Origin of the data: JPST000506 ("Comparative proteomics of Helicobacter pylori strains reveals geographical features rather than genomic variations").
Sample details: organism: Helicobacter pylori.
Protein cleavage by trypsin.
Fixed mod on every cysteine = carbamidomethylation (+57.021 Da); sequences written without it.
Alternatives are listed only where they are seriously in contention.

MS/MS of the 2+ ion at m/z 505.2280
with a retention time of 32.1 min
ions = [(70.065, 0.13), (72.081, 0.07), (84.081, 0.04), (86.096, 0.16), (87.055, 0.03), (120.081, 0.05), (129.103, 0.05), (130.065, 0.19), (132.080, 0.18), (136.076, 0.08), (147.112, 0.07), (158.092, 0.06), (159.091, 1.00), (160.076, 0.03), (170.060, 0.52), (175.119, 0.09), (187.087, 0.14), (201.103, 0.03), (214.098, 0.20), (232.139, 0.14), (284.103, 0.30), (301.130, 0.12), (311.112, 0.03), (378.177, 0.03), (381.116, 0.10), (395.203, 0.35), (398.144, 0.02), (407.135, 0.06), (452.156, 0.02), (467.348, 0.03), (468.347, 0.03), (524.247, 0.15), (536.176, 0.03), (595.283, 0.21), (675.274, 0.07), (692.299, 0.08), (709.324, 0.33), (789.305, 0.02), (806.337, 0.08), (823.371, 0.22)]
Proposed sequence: WNNAEYGR
Assignment confidence: very strong, 99%
Other possibilities: none in contention
Mods: none
Explained intensity: 59%
Bond coverage: 7 of 7
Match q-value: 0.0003
Neutral mass: 1008.441 Da
Residues whose order the peaks leave open: none
Explained peaks:
imm N: 87.055
imm Y: 136.076
y1-NH3: 158.092
imm W: 159.091
y1: 175.119
y2: 232.139
b2-NH3: 284.103
b2: 301.130
y3-NH3: 378.177
y3: 395.203
b3-NH3: 398.144
y4: 524.247
y5: 595.283
y6-NH3: 692.299
y6: 709.324
y7-NH3: 806.337
y7: 823.371